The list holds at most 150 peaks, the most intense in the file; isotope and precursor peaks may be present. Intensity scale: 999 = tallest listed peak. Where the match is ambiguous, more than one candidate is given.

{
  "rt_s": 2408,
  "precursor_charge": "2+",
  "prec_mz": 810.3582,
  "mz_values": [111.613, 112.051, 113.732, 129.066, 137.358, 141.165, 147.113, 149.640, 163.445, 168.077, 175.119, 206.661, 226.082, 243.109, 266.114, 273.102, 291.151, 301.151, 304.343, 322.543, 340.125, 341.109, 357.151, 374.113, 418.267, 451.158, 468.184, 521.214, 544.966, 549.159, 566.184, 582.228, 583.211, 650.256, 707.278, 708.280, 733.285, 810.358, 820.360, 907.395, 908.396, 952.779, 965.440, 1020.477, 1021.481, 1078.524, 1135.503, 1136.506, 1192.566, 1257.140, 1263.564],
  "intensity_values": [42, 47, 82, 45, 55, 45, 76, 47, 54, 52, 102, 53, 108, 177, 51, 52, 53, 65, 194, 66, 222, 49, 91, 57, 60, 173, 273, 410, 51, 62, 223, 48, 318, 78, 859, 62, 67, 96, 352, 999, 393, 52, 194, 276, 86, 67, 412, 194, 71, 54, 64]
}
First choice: QGGNQDISIGEGC[+57.0215]ER (confidence 99%)
Modifications: carbamidomethylation on C13
Elemental formula: C62H102N22O27S
Precursor mass error: +0.8 ppm
Bond coverage: 10 of 14
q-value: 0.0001
Measured neutral mass: 1618.702 Da
Peak assignments: 168.077 -> b2-H2O, 175.119 -> y1, 226.082 -> b3-NH3, 243.109 -> b3, 340.125 -> b4-NH3, 357.151 -> b4, 468.184 -> b5-NH3, 521.214 -> y4, 582.228 -> b6-H2O, 583.211 -> b6-NH3, 650.256 -> y5, 707.278 -> y6, 708.280 -> y6 iso1, 810.358 -> prec²⁺, 820.360 -> y7, 907.395 -> y8, 908.396 -> y8 iso1, 1020.477 -> y9, 1021.481 -> y9 iso1, 1135.503 -> y10, 1136.506 -> y10 iso1, 1263.564 -> y11

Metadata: Proteolysis: trypsin. Instrument: Q Exactive.